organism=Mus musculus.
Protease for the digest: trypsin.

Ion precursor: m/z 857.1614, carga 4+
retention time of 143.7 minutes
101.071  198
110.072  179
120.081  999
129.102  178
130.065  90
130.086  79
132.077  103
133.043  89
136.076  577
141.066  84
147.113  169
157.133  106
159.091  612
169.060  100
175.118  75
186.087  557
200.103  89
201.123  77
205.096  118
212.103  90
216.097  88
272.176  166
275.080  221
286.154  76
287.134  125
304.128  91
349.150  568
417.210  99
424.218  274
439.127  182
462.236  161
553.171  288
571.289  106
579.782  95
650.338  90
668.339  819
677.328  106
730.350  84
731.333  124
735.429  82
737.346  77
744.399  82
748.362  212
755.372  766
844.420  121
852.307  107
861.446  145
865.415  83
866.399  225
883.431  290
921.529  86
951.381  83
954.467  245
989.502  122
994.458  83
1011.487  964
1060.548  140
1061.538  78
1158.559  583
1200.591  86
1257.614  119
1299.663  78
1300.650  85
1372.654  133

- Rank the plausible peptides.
  - ANYLSQALQAGTVWINC[Carbamidomethyl]YDVFGAQSPFGGYK, 99%

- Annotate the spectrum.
  - Q immonium, 101.071
- F immonium, 120.081
- y1-H2O, 129.102
- y1-NH3, 130.086
- C(cam) immonium, 133.043
- Y immonium, 136.076
- y1, 147.113
- W immonium, 159.091
- b2-NH3, 169.060
- b2, 186.087
- internal QA, 200.103
- internal LS, 201.123
- internal FG, 205.096
- internal SQ, 216.097
- internal NC[Carbamidomethyl], 275.080
- internal VW, 286.154
- internal SQA, 287.134
- b3, 349.150
- y4, 424.218
- internal C[Carbamidomethyl]YD, 439.127
- b4, 462.236
- internal NC[Carbamidomethyl]YD, 553.171
- y5, 571.289
- y11++, 579.782
- y6, 668.339
- b6, 677.328
- b7-H2O, 730.350
- b7-NH3, 731.333
- b7, 748.362
- y7, 755.372
- b8-NH3, 844.420
- b8, 861.446
- y8-H2O, 865.415
- y8-NH3, 866.399
- y8, 883.431
- y9, 954.467
- b9, 989.502
- y10-NH3, 994.458
- y10, 1011.487
- b10, 1060.548
- y11, 1158.559
- b12-H2O, 1200.591
- b13-H2O, 1299.663
- b13-NH3, 1300.650
- y13, 1372.654

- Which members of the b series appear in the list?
  b2, b3, b4, b6, b7, b8, b9 and b10.

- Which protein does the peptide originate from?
  Aldehyde dehydrogenase, mitochondrial (Aldh2, P47738), residues 458 to 488.

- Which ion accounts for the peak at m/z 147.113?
  The ion observed at m/z 147.113 is y1. It represents the last residue (K), charge 1+.